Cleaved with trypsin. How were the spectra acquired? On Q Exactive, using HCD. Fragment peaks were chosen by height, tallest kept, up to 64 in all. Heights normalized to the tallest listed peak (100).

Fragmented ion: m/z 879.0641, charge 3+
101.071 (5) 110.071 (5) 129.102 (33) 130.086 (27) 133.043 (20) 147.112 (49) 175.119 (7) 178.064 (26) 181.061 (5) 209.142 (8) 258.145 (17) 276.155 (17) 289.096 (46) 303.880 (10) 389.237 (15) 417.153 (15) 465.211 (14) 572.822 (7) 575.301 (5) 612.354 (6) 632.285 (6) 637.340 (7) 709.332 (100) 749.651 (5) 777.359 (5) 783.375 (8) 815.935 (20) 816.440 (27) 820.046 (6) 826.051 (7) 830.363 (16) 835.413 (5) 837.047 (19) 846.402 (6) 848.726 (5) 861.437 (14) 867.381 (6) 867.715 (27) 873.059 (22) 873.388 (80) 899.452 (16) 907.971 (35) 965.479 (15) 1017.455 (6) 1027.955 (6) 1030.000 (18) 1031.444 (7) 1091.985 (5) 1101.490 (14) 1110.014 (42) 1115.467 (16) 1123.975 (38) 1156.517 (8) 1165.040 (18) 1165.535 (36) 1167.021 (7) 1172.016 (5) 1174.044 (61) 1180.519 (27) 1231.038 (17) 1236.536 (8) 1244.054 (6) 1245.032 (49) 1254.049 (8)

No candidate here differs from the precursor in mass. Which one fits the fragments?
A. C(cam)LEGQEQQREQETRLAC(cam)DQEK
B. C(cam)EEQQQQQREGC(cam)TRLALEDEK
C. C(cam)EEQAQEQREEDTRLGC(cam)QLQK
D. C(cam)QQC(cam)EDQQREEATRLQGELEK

D, peptide C(cam)QQC(cam)EDQQREEATRLQGELEK. Looking at matched b and y ions, we get 4 for A, 4 for B, 2 for C and 17 for D.

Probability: 0.99
Marked peaks: 147.112 [y1] | 276.155 [y2] | 389.237 [y3] | 575.301 [y5] | 816.440 [y7] | 572.822 [y10++] | 637.340 [y11++] | 907.971 [y15++] | 965.479 [y16++] | 1030.000 [y17++] | 1110.014 [y18++] | 1174.044 [y19++] | 289.096 [b2] | 417.153 [b3] | 1123.975 [b18++] | 1180.519 [b19++] | 1245.032 [b20++] | 129.102 [y1-H2O] | 130.086 [y1-NH3] | 258.145 [y2-H2O] | 899.452 [y15-NH3++] | 1101.490 [y18-NH3++] | 1165.040 [y19-H2O++] | 1165.535 [y19-NH3++] | 1115.467 [b18-NH3++] | 1172.016 [b19-NH3++] | 1236.536 [b20-NH3++] | 133.043 [a1] | 873.059 [prec-H2O+++] | 873.388 [prec-NH3+++] | 101.071 [imm. Q]